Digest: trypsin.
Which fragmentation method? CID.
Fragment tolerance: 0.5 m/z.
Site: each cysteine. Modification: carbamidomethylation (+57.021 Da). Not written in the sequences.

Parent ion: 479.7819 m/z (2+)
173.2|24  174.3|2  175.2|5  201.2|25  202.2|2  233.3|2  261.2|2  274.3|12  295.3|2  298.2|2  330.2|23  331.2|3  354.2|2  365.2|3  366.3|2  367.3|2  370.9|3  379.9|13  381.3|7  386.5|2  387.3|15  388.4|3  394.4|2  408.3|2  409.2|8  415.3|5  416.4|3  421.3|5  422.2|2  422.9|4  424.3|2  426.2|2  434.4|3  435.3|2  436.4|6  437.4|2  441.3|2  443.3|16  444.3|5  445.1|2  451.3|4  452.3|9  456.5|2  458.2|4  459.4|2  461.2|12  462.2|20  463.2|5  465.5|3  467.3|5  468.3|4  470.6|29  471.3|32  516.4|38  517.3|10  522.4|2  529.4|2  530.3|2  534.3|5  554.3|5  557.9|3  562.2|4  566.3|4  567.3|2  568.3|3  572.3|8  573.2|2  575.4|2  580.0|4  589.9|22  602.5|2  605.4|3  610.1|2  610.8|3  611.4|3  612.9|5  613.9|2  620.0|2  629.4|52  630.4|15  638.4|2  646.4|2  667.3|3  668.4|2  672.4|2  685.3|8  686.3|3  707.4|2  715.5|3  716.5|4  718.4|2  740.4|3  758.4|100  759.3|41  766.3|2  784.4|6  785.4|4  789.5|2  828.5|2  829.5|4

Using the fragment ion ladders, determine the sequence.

Precursor record: m/z 479.7819 | charge 2+ | neutral mass 957.549 Da.

y ladder, read from the C-terminal end, beginning with water plus a proton (19.018):
y1 175.2: +156.2 = R
y2 274.3: +99.1 = V
y3 387.3: +113.0 = L/I
y4 516.4: +129.1 = E
y5 629.4: +113.0 = L/I
y6 758.4: +129.0 = E
Subtracting the last y ion from MH+: 200.2 = perhaps A + E, or L/I + S, or T + V (order unknown)

For the b series, read from the N-terminus and start from a proton (1.007):
b2 201.2: +200.2 = perhaps A + E, or L/I + S, or T + V (order unknown)
b3 330.2: +129.0 = E
b4 443.3: +113.1 = L/I
b5 572.3: +129.0 = E
b6 685.3: +113.0 = L/I
b7 784.4: +99.1 = V
MH+ minus water minus the last b ion: 156.1 = R

Putting the steps together: [200.2 Da]ELELVR. This is not a full sequence. Each L may be isoleucine.

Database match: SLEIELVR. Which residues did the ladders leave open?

200.2 Da is SL, whose residues add up to 200.116.
Total: 957.549 Da calculated, 957.549 Da from the precursor.

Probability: 0.95
Ions assigned: 173.2 is a2, 175.2 is y1, 201.2 is b2, 274.3 is y2, 330.2 is b3, 379.9 is y6++, 387.3 is y3, 388.4 is y3 13C, 443.3 is b4, 444.3 is b4 13C, 470.6 is p-H2O++, 516.4 is y4, 517.3 is y4 13C, 554.3 is b5-H2O, 572.3 is b5, 573.2 is b5 13C, 629.4 is y5, 630.4 is y5 13C, 667.3 is b6-H2O, 685.3 is b6, 686.3 is b6 13C, 758.4 is y6, 759.3 is y6 13C, 784.4 is b7, 785.4 is b7 13C